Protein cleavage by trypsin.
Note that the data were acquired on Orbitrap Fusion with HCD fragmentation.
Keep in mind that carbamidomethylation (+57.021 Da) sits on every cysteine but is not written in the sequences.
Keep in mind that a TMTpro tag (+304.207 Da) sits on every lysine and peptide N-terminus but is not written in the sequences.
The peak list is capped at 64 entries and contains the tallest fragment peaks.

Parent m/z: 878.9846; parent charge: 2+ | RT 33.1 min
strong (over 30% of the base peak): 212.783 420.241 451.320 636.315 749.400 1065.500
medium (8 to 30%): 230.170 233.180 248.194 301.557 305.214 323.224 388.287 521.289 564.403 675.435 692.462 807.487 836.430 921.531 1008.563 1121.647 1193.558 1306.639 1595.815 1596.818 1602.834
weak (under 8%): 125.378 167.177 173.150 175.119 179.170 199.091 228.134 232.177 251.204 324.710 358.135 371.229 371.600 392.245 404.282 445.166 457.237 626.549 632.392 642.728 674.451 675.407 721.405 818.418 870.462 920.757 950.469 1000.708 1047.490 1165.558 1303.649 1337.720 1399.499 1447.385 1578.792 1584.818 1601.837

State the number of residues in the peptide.
Residues: 10.

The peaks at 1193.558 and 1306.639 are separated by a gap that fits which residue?
It works out to 113.081, which fits leucine or isoleucine (L/I) (residue mass 113.084).

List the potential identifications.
{"DTDLSNDQIK": "99%"}

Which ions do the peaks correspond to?
whole tag	305.214
NDQ internal	358.135
a1	392.245
b1	420.241
SNDQ internal	445.166
y1	451.320
b2	521.289
y2	564.403
b3	636.315
y3-H2O	674.451
y3-NH3	675.435
y3	692.462
a4	721.405
b4	749.400
y4	807.487
b5-H2O	818.418
b5	836.430
parent-NH3^2	870.462
y5	921.531
b6	950.469
y6	1008.563
b7-H2O	1047.490
b7	1065.500
y7	1121.647
a8	1165.558
b8	1193.558
b9	1306.639
y9	1337.720

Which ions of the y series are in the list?
y1, y2, y3, y4, y5, y6, y7 and y9.

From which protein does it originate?
RNA binding motif protein 12B (Rbm12b, D3ZM54), residues 305 to 314; number of other genes with the same peptide: 1.

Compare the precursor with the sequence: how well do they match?
Theory gives m/z 878.9823; the error is then +2.6 ppm.